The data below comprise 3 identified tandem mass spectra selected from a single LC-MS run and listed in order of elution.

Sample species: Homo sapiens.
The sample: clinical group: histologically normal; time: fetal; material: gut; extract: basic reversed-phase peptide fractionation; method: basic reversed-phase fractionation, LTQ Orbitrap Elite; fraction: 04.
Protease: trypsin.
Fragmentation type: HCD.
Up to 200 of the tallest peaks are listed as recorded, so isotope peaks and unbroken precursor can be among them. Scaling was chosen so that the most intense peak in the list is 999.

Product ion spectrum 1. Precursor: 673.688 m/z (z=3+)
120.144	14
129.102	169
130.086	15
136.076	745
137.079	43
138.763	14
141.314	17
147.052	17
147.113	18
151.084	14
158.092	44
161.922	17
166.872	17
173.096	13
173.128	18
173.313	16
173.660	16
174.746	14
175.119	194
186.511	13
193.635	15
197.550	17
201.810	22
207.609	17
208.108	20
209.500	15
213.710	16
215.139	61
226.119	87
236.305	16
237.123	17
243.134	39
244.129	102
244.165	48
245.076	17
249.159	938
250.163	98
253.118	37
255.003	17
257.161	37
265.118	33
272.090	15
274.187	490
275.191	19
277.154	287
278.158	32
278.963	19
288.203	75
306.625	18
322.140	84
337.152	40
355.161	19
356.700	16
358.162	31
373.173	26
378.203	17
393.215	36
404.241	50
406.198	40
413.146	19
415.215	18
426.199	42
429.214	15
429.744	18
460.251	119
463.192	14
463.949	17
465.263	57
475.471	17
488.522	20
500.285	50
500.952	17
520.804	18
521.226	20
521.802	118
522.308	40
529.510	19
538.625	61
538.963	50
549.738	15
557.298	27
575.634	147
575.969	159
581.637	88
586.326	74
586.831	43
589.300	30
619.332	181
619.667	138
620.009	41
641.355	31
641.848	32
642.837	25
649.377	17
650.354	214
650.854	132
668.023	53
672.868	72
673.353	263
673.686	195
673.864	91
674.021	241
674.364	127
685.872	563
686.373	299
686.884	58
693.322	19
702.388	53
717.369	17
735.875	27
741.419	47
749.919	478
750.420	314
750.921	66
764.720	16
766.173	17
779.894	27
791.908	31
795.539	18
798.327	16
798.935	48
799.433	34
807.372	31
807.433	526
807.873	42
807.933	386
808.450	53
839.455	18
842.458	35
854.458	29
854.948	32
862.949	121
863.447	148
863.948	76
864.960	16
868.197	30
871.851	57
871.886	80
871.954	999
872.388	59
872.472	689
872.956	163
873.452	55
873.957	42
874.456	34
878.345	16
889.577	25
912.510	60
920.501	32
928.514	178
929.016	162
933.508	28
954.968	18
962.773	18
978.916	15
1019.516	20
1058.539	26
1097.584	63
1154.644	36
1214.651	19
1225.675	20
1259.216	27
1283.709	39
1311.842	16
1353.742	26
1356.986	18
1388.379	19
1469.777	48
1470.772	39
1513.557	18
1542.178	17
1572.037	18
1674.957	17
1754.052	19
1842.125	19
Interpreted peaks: Imm-Y 136.076; Imm-Y isotope 137.079; y1-NH3 158.092; y1 175.119; LE-CO internal 215.139; LE internal 243.134; DK internal 244.129; ED internal 245.076; a2 249.159; a2 isotope 250.163; y2-NH3 257.161; y2 274.187; y2 isotope 275.191; b2 277.154; b2 isotope 278.158; EDK-H2O internal 355.161; LED internal 358.162; EDK internal 373.173; a3 378.203; b3 406.198; y7 2+ 429.744; y4 460.251; y8 2+ 465.263; b4 521.226; y9 2+ 521.802; y9 2+ isotope 522.308; y14 3+ 538.625; y14 3+ isotope 538.963; y15 3+ 581.637; y10 2+ 586.326; y10 2+ isotope 586.831; y5 589.300; y16 3+ 619.332; y16 3+ isotope 619.667; y11-H2O 2+ 641.355; y11-NH3 2+ 641.848; y11 2+ 650.354; y11 2+ isotope 650.854; precursor 3+ 673.686; precursor 3+ isotope 674.021; y12 2+ 685.872; y12 2+ isotope 686.373; y13 2+ 749.919; y13 2+ isotope 750.420; y13 2+ 2nd isotope 750.921; y14 2+ 807.433; y14 2+ isotope 807.933; y15-H2O 2+ 862.949; y15-NH3 2+ 863.447; y15-NH3 2+ isotope 863.948; y15 2+ 871.954
Putative peptide: YLEDKAQELARLEGEVR
Assignment confidence: 0.99
Cleavages seen: 14 of 16

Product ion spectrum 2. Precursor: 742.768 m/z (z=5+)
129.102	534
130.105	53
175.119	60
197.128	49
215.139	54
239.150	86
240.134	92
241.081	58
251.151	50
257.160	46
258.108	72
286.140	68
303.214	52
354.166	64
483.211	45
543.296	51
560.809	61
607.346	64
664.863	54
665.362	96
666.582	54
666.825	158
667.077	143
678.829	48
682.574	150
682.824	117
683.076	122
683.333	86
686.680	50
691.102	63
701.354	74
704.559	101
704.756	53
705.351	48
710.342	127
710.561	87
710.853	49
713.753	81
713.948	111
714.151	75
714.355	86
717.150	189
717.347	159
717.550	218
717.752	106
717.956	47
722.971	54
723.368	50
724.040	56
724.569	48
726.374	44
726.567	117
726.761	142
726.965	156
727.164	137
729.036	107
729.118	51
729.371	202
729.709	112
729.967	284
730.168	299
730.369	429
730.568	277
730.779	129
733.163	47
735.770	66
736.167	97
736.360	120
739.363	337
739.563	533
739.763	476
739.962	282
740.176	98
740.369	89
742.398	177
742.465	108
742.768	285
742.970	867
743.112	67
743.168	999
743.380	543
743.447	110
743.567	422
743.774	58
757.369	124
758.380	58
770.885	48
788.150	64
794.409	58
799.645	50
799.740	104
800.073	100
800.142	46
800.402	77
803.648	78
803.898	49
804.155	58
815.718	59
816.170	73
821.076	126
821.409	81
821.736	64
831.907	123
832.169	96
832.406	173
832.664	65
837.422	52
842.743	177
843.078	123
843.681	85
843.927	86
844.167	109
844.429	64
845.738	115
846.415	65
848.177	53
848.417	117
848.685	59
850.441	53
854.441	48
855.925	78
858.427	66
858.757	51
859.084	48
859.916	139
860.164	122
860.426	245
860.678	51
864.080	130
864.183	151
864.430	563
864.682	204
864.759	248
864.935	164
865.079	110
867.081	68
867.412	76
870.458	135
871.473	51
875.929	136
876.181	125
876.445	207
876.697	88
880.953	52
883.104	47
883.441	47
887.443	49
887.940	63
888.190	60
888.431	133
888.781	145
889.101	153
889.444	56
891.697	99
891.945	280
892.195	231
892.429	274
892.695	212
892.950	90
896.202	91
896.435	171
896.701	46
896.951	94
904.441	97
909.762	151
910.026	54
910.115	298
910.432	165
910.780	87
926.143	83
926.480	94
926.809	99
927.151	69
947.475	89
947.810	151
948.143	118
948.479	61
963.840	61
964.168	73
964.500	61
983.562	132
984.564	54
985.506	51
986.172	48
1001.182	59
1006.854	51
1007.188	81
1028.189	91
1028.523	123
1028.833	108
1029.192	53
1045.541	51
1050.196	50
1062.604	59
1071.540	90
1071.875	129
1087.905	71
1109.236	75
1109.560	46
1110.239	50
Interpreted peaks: y1-H2O 129.102; y1-H2O isotope 130.105; b2-H2O 239.150; b2-NH3 240.134; b2 257.160; y2 303.214; b9 2+ 560.809; y10 2+ 607.346; y11 2+ 664.863; y17 3+ 705.351; y29 5+ 717.150; y29 5+ isotope 717.347; y29 5+ 2nd isotope 717.550; y29 5+ 3rd isotope 717.752; y18 3+ 729.036; y12 2+ 729.371; precursor-CH4SO 5+ 729.967; precursor-CH4SO 5+ isotope 730.168; precursor-CH4SO 5+ 2nd isotope 730.369; precursor-CH4SO 5+ 3rd isotope 730.568; precursor-NH3 5+ 739.363; precursor-NH3 5+ isotope 739.563; precursor-NH3 5+ 2nd isotope 739.763; precursor-NH3 5+ 3rd isotope 739.962; precursor 5+ 742.768; precursor 5+ isotope 742.970; precursor 5+ 2nd isotope 743.168; b6 757.369; y20 3+ 821.076; y20 3+ isotope 821.409; y20 3+ 2nd isotope 821.736; y14 2+ 858.427; y21 3+ 864.080; b7 870.458; y22 3+ 909.762; y23 3+ 947.475; y23 3+ isotope 947.810; y23 3+ 2nd isotope 948.143; y23 3+ 3rd isotope 948.479; b8 983.562; b8 isotope 984.564; y25 3+ 1028.189; y25 3+ isotope 1028.523
Putative peptide: KQELEEILHEM[Oxidation]EARLEEEEDRGQQLQAERK
Assignment confidence: 0.90
Cleavages seen: 15 of 29

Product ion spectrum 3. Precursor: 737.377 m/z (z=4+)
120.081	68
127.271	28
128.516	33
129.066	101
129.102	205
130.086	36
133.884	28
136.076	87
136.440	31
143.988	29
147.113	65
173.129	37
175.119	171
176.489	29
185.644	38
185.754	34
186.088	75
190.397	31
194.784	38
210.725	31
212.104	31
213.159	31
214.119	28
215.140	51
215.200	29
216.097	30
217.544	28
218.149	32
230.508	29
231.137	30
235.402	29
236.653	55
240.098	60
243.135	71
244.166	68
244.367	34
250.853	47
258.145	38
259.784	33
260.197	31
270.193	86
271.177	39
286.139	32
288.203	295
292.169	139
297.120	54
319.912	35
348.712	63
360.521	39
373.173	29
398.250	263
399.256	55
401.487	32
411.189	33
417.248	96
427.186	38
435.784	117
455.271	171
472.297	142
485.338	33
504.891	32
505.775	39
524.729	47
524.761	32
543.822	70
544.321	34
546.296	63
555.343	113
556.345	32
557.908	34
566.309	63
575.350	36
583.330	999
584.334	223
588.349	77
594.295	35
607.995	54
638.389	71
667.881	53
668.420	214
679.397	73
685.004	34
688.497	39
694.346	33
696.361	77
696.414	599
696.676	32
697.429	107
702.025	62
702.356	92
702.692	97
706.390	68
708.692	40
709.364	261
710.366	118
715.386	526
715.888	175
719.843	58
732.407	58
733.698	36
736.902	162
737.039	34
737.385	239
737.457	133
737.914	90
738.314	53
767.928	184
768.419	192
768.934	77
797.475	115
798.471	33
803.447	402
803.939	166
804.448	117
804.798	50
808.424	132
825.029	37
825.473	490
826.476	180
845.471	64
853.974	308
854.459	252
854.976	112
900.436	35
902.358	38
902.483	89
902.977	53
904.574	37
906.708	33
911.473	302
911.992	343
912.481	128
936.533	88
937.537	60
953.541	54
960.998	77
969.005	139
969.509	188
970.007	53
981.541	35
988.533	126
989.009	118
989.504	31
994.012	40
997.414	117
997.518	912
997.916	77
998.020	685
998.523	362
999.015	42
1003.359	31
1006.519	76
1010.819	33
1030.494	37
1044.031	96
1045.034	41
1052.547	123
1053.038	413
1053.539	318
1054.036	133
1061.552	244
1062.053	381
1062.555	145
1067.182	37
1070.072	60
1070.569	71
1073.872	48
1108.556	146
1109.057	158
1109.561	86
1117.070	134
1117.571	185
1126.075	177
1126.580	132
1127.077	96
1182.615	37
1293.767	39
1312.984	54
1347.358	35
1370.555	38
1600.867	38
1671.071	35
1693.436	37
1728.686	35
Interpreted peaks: Imm-Y 136.076; y1 175.119; QG internal 186.088; LE-CO internal 215.140; LE internal 243.135; EK internal 258.145; b2 270.193; y2-NH3 271.177; y2 288.203; b5 2+ 292.169; b6 2+ 348.712; TAAE internal 373.173; b3 398.250; b3 isotope 399.256; y3 417.248; b4 455.271; b9 2+ 505.775; y4 546.296; a5 555.343; a5 isotope 556.345; b5-NH3 566.309; b5 583.330; b5 isotope 584.334; y15 3+ 607.995; y10 2+ 667.881; a6 668.420; b6-NH3 679.397; b6 696.414; y5 709.364; y5 isotope 710.366; y11 2+ 732.407; precursor 4+ 737.385; y12 2+ 767.928; y13 2+ 803.447; y6 808.424; b7 825.473; b7 isotope 826.476; y14 2+ 853.974; y15-H2O 2+ 902.483; y15-H2O 2+ isotope 902.977; y15 2+ 911.473; y7 936.533; y7 isotope 937.537; y16 2+ 969.005; y16 2+ isotope 969.509; y16 2+ 2nd isotope 970.007; y17 2+ 997.518; y17 2+ isotope 998.020; y17 2+ 2nd isotope 998.523; b19-NH3 2+ 1061.552; b19-NH3 2+ isotope 1062.053; b19-NH3 2+ 2nd isotope 1062.555; b10-NH3 1108.556; b10-NH3 isotope 1109.561; y20 2+ 1182.615
Putative peptide: RLQGQLEQGDDTAAERLEKVYEELR
Assignment confidence: 0.99
Cleavages seen: 21 of 24